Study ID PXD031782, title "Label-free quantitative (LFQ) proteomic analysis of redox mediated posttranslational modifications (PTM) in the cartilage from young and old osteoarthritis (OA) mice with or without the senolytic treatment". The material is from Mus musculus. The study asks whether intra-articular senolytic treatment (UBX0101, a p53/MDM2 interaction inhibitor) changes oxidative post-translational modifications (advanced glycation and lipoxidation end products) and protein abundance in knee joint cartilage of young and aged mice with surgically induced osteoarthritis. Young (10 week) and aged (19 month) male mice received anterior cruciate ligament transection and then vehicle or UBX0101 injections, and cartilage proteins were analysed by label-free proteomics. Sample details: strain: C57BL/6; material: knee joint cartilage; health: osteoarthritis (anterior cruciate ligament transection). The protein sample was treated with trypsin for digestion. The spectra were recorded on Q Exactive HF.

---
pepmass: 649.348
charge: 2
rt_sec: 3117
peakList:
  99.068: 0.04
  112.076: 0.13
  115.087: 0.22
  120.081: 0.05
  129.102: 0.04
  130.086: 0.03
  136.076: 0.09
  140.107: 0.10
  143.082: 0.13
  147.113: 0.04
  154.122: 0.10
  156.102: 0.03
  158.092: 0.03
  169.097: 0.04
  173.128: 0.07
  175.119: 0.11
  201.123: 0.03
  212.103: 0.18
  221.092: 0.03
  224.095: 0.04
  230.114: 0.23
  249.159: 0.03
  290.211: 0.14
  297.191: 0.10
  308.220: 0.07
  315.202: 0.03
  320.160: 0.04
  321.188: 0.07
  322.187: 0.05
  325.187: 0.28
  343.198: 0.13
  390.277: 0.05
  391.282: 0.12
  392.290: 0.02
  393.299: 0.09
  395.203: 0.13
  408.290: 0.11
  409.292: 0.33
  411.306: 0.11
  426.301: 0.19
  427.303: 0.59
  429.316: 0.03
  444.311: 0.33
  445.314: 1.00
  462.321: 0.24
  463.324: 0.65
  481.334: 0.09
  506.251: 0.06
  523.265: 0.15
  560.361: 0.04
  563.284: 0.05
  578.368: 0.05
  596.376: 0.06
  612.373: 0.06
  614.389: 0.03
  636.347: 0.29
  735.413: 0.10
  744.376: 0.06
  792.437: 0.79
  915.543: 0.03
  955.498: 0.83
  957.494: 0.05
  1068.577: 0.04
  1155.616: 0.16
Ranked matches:
- [Carbamyl]-VSIYGVIQGYR (highly likely)
Matched intensity: 43%; Cleavages seen: 9 of 10; Protein: Tenascin (Tnc, Q80YX1); Organism: Mus musculus; Order not fixed by the main ion series: G9-Y10
Fragment matches:
ion	m/z
y1	175.12
y3	395.20
y4	523.27
y5	636.35
y6	735.41
y7	792.44
y8	955.50
y9	1068.58
y10	1155.62
b1	143.08
b2	230.11
b3	343.20
b5	563.28
y1-NH3	158.09
b2-H2O	212.10
b3-H2O	325.19
a1	115.09
a3	315.20
int. SI-CO	173.13
int. SI	201.12
int. YG	221.09
int. YGV	320.16
immonium Y	136.08